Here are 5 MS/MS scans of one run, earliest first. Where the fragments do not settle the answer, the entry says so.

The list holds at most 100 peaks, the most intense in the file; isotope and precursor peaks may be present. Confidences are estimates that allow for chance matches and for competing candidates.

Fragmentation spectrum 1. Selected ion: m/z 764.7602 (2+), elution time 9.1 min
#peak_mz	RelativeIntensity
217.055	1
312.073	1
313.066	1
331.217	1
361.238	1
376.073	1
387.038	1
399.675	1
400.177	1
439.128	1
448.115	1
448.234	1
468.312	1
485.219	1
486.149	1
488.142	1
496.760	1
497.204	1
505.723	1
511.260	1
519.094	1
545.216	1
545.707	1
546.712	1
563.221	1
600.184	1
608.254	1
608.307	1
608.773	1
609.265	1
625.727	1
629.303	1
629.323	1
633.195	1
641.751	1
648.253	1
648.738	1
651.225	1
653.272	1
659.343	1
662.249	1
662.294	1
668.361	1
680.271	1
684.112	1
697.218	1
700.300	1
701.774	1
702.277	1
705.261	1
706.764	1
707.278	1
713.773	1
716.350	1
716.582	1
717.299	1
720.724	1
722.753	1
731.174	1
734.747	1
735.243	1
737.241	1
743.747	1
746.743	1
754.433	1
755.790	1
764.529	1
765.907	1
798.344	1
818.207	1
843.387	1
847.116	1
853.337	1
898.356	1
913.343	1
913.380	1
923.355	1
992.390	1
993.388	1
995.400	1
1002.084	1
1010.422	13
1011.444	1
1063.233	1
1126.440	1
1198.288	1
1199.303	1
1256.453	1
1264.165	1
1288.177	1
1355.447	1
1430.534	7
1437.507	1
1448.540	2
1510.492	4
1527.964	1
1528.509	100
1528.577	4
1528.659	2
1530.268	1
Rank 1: Y[Phospho]C[Carbamidomethyl]DPDSY[Phospho]HRR (50%); or Y[Phospho]C[Carbamidomethyl]DPDS[Phospho]YHRR (10%)
The doubt is over which residue is modified.
Fragment annotation (top candidate):
331.217 y(2)+
376.073 a(2)+
399.675 y(5)++
400.177 y(5)++ isotope
497.204 y(7)-NH3++
505.723 y(7)++
519.094 b(3)+
563.221 y(8)++
731.174 b(5)+
798.344 y(5)+
818.207 b(6)+
913.380 y(6)+
992.390 y(7)-H2O+
993.388 y(7)-H2O+ isotope
1010.422 y(7)+
1198.288 b(8)+
1528.509 parent+

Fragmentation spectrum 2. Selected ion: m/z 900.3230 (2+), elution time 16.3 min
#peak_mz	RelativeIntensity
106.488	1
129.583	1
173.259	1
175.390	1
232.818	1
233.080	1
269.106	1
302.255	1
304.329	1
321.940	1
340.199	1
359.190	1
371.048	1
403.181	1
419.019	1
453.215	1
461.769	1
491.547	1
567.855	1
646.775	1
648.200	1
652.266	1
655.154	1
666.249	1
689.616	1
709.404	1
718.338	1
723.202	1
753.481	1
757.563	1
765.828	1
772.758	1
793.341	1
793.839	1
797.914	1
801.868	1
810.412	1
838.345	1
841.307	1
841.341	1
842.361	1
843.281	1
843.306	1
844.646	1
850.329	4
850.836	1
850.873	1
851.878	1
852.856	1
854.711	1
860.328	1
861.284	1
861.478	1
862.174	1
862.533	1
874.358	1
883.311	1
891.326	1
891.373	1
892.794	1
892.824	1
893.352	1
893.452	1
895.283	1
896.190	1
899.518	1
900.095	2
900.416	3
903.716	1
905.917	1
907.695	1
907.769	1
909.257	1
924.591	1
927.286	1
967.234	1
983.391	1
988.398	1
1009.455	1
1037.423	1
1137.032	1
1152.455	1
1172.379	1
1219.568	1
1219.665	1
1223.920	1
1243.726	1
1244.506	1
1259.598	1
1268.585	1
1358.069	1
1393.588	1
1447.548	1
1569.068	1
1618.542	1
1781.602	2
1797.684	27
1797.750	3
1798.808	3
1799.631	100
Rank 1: NVY[Phospho]SSSRYDDY[Phospho]DR (15%); or NVYSSSRY[Phospho]DDY[Phospho]DR (15%); or NVYSSS[Phospho]RYDDY[Phospho]DR (5%); or NVYSS[Phospho]SRYDDY[Phospho]DR (5%)
The doubt is over which residue is modified.
Fragment annotation (top candidate):
648.200 y(4)+
843.306 y(12)++
874.358 b(7)+
891.326 parent-H2O++
909.257 y(6)-NH3+
1037.423 b(8)+
1152.455 b(9)+
1799.631 parent+

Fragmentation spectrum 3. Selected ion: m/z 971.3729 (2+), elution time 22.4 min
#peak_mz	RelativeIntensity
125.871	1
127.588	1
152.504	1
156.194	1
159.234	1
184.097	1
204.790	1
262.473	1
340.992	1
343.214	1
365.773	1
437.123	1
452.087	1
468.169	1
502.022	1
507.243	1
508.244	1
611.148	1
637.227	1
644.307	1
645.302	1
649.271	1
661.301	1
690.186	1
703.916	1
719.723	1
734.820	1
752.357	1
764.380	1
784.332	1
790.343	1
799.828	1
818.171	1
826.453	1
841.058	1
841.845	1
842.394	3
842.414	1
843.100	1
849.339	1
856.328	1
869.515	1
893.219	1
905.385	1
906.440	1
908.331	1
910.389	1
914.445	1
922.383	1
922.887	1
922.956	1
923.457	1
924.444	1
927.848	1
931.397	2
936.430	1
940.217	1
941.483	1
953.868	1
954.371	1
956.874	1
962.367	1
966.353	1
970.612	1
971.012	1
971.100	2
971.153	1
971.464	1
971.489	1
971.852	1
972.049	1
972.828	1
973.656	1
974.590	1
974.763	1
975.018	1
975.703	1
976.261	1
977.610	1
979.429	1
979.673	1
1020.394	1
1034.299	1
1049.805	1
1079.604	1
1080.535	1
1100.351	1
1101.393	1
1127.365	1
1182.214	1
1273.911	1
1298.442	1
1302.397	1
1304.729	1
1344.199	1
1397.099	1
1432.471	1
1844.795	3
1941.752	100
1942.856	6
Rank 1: YT[Phospho]EFY[Phospho]HVPTHSDASK (15%); or YTEFY[Phospho]HVPTHS[Phospho]DASK (10%); or YTEFY[Phospho]HVPTHSDAS[Phospho]K (5%); or YTEFY[Phospho]HVPT[Phospho]HSDASK (5%)
The doubt is over which residue is modified.
Fragment annotation (top candidate):
507.243 y(5)+
644.307 y(6)+
734.820 y(12)++
790.343 y(13)-H2O++
842.394 y(8)+
849.339 b(14)-H3PO4++
922.383 parent-H3PO4++
922.887 parent-H3PO4++ isotope
924.444 y(9)-NH3+
941.483 y(9)+
962.367 parent-H2O++
1100.351 b(7)+
1298.442 b(9)+
1941.752 parent+

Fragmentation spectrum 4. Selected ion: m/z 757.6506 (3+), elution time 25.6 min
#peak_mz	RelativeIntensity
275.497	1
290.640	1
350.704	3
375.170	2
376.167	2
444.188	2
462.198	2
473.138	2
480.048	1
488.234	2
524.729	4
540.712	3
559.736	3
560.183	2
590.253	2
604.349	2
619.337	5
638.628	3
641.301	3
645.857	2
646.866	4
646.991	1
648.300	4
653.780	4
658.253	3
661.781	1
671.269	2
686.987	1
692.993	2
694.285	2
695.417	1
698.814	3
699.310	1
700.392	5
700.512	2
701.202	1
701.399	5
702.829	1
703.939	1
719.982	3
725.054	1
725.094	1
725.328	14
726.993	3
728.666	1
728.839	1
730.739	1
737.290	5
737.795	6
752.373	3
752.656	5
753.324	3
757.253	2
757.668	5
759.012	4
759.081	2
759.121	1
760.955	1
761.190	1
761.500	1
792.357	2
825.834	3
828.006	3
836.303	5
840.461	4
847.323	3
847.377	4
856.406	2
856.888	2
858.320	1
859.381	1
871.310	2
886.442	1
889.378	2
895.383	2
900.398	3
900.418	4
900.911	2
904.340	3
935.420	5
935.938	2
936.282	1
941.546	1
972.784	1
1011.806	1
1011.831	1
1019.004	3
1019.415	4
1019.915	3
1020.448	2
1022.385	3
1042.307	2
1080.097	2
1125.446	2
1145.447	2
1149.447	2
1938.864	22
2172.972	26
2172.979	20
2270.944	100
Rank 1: S[Phospho]FSASQSTDREGAS[Phospho]PVTEVR (50%); or SFS[Phospho]ASQSTDREGAS[Phospho]PVTEVR (25%)
The doubt is over which residue is modified.
Fragment annotation (top candidate):
350.704 y(6)++
375.170 b(4)-H3PO4+
462.198 b(5)-H3PO4+
473.138 b(4)+
560.183 b(5)+
590.253 b(6)-H3PO4+
653.780 b(13)-H3PO4++
658.253 b(12)-H2O++
700.392 y(6)+
701.399 y(6)+ isotope
737.290 b(14)-H3PO4++
737.795 b(14)-H3PO4++ isotope
792.357 y(14)++
840.461 y(8)-H3PO4+
847.377 y(15)-H2O++
858.320 b(8)-H2O+
886.442 y(17)-H3PO4++
935.420 y(17)++
1938.864 y(18)-H2O+
2270.944 parent+

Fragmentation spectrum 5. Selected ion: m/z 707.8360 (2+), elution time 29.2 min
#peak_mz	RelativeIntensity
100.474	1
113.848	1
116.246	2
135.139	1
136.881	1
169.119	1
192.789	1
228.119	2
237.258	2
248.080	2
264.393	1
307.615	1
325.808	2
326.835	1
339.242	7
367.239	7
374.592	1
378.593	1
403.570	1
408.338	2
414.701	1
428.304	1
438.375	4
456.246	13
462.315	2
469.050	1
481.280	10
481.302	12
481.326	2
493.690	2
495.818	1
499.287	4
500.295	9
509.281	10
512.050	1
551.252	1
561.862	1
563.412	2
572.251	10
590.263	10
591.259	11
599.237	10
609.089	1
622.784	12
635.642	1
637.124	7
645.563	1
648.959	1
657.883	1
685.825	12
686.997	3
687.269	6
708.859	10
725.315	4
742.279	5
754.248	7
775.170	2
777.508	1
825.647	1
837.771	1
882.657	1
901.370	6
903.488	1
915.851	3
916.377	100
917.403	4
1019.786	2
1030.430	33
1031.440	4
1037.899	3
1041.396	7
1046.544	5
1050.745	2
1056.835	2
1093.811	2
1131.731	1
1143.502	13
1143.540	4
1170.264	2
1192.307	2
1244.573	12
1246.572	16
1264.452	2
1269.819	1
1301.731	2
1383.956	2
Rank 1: AVTLNPDNSY[Phospho]IK (90%)
Protein: Interferon-induced protein with tetratricopeptide repeats 5 (IFIT5, Q13325)
Fragment annotation:
367.239 b(4)-H2O+
481.280 b(5)-H2O+
499.287 b(5)+
572.251 y(9)++
590.263 y(4)+
622.784 y(10)++
687.269 y(5)-NH3+
916.377 y(7)+
1030.430 y(8)+
1031.440 y(8)+ isotope
1143.502 y(9)+
1244.573 y(10)+

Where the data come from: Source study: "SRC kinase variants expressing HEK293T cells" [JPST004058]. The analysed material came from Homo sapiens. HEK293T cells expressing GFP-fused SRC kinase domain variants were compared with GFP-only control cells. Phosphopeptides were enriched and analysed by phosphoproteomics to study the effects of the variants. The sample: strain: HEK293T; material: cell lysate; extract: TiO2 phosphopeptide enrichment. Enzyme used for proteolysis: trypsin.